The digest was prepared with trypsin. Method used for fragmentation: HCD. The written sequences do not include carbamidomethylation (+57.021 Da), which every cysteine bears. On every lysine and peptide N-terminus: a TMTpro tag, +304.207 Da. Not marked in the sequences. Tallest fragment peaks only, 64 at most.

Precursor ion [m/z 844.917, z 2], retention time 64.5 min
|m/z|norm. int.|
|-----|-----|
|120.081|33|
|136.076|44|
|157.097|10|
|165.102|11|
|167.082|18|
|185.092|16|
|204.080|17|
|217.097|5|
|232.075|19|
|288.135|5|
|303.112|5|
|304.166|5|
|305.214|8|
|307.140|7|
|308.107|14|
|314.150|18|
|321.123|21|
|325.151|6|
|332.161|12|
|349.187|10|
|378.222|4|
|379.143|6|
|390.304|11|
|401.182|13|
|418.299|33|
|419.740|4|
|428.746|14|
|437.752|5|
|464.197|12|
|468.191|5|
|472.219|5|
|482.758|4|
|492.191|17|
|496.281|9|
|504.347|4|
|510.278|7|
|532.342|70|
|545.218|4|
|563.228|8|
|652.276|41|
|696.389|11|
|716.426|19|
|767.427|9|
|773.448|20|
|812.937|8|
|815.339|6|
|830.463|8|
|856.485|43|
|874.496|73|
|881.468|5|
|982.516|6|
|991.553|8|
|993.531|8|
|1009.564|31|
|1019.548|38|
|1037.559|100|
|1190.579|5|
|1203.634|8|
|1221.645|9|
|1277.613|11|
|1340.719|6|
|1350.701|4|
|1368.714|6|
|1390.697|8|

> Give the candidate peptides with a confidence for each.
INPSGTYPSFCAA
Confidence: 0.99
Competing matches: none in contention

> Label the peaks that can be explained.
b(7) 1037.559, b(6) 874.496, b(2) 532.342, immonium Y 136.076, b(6)-H2O 856.485, y(6) 652.276, b(7)-H2O 1019.548, b(1) 418.299, immonium F 120.081, a(7) 1009.564, y(3) 321.123, b(5) 773.448, b(4) 716.426, internal CA 232.075, internal PS-H2O 167.082, internal PSF-H2O 314.150, internal PSFC 492.191, internal CA-CO 204.080, internal PS 185.092, internal FC 308.107, internal PSF 332.161, a(1) 390.304, internal PS-CO 157.097, b(9) 1221.645, internal PSFCA 563.228, whole tag 305.214, b(9)-H2O 1203.634, b(10) 1368.714, y(7) 815.339, internal FCA 379.143, a(10) 1340.719, y(3)-H2O 303.112, y(4) 468.191, b(10)-H2O 1350.701, a(2) 504.347

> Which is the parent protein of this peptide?
Methionine--tRNA ligase, mitochondrial (Mars2, Q499X9), residues 408 to 420.

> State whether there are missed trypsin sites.
Missed cleavages: none.

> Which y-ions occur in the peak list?
y3, y4, y6 and y7.

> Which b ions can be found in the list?
b1, b2, b4, b5, b6, b7, b9 and b10.